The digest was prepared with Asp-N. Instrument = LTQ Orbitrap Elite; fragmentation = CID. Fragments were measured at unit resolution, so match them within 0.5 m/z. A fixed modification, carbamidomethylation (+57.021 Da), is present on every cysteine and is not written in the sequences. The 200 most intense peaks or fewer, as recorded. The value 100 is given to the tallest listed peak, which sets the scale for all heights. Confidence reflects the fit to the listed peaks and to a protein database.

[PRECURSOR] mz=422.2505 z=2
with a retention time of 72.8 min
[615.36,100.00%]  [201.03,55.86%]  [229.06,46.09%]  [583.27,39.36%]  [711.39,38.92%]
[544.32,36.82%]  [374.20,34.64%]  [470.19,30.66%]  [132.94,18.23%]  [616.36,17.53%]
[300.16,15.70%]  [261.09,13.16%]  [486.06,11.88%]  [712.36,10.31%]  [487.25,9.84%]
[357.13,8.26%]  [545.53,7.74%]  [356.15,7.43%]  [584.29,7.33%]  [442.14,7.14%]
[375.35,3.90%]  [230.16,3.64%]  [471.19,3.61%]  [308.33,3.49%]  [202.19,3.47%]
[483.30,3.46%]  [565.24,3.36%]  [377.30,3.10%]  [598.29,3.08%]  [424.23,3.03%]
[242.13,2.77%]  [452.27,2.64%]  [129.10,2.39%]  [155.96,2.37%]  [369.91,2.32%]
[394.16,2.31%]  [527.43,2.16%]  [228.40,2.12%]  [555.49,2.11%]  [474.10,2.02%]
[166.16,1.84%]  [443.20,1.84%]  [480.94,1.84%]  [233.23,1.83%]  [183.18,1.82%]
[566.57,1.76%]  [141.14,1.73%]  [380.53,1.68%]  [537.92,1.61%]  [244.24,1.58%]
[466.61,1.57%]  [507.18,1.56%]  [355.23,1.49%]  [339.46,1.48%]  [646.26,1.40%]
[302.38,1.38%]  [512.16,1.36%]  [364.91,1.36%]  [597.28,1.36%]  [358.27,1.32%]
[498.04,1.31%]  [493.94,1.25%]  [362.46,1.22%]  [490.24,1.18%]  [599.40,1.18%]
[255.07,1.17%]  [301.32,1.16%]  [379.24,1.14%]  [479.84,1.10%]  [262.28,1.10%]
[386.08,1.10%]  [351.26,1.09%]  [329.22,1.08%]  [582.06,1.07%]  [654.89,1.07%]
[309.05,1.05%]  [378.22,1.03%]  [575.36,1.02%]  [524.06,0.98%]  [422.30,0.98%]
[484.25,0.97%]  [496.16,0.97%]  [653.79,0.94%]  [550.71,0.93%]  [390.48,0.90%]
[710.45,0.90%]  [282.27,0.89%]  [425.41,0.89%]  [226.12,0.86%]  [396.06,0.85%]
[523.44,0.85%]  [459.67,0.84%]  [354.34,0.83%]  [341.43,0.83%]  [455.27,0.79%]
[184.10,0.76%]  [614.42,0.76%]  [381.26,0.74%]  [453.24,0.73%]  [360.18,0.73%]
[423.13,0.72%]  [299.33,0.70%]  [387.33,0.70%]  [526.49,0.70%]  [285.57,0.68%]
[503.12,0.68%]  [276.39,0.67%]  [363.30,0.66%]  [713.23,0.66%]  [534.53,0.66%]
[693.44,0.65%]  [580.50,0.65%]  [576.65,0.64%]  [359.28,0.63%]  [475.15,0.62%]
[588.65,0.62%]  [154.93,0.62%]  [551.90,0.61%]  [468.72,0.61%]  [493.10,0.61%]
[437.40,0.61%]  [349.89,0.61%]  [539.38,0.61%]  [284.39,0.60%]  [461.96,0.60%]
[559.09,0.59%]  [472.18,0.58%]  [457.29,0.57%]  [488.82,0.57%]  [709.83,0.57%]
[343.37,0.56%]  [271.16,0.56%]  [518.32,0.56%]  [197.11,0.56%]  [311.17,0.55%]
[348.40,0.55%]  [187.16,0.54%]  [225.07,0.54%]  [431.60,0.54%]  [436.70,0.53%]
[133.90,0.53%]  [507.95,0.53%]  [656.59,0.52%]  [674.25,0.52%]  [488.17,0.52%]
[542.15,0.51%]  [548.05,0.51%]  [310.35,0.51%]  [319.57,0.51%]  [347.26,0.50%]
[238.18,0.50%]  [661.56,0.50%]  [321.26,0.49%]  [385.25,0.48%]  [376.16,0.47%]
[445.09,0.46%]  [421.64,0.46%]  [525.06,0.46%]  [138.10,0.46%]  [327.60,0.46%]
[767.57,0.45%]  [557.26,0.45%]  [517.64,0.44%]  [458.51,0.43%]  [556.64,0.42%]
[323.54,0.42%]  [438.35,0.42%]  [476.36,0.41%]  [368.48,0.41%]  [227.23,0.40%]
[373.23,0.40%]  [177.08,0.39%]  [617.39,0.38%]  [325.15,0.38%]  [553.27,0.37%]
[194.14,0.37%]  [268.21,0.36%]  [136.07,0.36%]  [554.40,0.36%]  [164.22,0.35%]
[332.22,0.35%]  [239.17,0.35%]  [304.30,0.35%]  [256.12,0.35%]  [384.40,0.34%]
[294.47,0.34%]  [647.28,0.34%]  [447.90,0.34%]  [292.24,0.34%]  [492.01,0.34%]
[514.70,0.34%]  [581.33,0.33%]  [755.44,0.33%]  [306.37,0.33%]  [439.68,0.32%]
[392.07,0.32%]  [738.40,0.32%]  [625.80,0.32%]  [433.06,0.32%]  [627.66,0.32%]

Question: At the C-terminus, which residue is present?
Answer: N, asparagine.

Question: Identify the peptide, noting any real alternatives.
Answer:
1. DIAGIIKN (confidence 99%)

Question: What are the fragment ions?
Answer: 132.94 [y_1], 201.03 [a_2], 229.06 [b_2], 261.09 [y_2], 300.16 [b_3], 308.33 [y_6²⁺], 357.13 [b_4], 358.27 [b_4 isotope], 374.20 [y_3], 375.35 [y_3 isotope], 452.27 [b_5-H2O], 453.24 [b_5-H2O isotope], 470.19 [b_5], 471.19 [b_5 isotope], 487.25 [y_4], 488.17 [y_4 isotope], 544.32 [y_5], 565.24 [b_6-H2O], 583.27 [b_6], 584.29 [b_6 isotope], 598.29 [y_6-NH3], 599.40 [y_6-NH3 isotope], 615.36 [y_6], 616.36 [y_6 isotope], 711.39 [b_7], 712.36 [b_7 isotope]